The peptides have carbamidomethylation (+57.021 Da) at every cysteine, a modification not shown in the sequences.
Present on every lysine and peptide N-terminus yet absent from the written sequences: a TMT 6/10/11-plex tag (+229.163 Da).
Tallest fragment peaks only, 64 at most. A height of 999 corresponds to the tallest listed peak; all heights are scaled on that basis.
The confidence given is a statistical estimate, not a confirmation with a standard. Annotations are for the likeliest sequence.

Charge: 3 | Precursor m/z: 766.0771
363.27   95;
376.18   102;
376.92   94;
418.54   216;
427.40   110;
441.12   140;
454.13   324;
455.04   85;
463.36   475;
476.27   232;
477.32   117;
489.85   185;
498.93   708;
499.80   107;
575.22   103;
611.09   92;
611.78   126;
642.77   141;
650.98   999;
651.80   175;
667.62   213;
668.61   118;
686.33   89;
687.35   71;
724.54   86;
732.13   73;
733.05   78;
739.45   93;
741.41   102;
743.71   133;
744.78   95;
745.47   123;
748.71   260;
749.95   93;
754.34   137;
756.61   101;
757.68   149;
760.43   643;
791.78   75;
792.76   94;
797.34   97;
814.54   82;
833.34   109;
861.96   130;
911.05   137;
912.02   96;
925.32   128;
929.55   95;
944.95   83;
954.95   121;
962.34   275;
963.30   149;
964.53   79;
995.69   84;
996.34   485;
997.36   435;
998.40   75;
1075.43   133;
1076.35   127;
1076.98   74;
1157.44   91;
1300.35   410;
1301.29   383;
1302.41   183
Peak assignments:
| m/z | ion |
|---|---|
| 476.27 | y4 |
| 575.22 | y5 +V |
| 833.34 | y7 +EE |
| 962.34 | y8 +E |
| 1300.35 | y11 +PQI |
| 650.98 | y11²⁺ |
| 925.32 | b6 |
| 463.36 | b6²⁺ |
| 996.34 | b7 +A |
| 498.93 | b7²⁺ |
| 611.09 | b9²⁺ +PQ |
| 667.62 | b10²⁺ +I |
| 732.13 | b11²⁺ +E |
| 797.34 | b12²⁺ +E |
| 911.05 | b14²⁺ +EV |
| 686.33 | y12²⁺ or y6-H2O |
| 1075.43 | y9 or b8-H2O |
| 963.30 | y8+i |
| 1301.29 | y11+i |
Best match: WLSHTAAPQIEEEVSLTR, 99%
Elemental formula: C99[13C]4H163N26[15N]O32
Monoisotopic mass: 2295.2062 Da
Source protein: Nuclear pore complex protein Nup98-Nup96 (Nup98, Q6PFD9)
Species: Mus musculus
Observed mass: 2295.209 Da

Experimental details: Species in the dataset: Homo sapiens and Mus musculus. The sample: material: hippocampus; tmt channels: Ubqln2 knockout and wild type littermates mixed; method: TMT10-plex SPS-MS3, Orbitrap Fusion; fraction: 8. The enzyme used for digestion was trypsin. For these spectra the fragmentation method was CID. The fragment scans are low resolution (about ±0.5 m/z).